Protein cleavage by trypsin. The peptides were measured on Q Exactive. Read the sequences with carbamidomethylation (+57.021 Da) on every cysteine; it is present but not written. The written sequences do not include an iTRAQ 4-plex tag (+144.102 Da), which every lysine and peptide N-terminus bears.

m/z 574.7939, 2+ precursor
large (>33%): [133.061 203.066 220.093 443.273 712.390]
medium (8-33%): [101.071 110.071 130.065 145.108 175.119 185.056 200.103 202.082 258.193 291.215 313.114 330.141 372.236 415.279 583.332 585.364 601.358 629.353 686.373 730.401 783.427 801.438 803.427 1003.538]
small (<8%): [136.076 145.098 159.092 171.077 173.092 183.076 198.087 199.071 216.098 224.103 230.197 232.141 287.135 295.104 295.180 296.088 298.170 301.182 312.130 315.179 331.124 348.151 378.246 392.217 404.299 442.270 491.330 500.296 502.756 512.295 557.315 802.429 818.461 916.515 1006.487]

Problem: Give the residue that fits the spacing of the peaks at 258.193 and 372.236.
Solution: The spacing of 114.043 matches asparagine (N), whose residue mass is 114.043.

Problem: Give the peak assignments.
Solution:
  133.061 y1 +N
  220.093 y2 +S
  348.151 y3 +Q
  258.193 b1 +I
  372.236 b2 +N
  443.273 b3 +A
  629.353 b4 +W
  730.401 b5 +T
  801.438 b6 +A
  202.082 y2-H2O
  203.066 y2-NH3
  330.141 y3-H2O
  331.124 y3-NH3
  712.390 b5-H2O
  783.427 b6-H2O
  230.197 a1
  415.279 a3
  601.358 a4
  145.098 internal-TA-CO
  173.092 internal-TA
  198.087 internal-QS-H2O
  200.103 internal-AQ
  216.098 internal-QS
  287.135 internal-AQS
  101.071 imm Q
  159.092 imm W
  145.108 whole tag

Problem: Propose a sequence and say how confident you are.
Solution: INAWTAQSN
Posterior probability: 99%

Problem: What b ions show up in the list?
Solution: b1, b2, b3, b4, b5 and b6.

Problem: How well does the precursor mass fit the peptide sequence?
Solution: With a calculated m/z of 574.7945, the error comes to -1.0 ppm.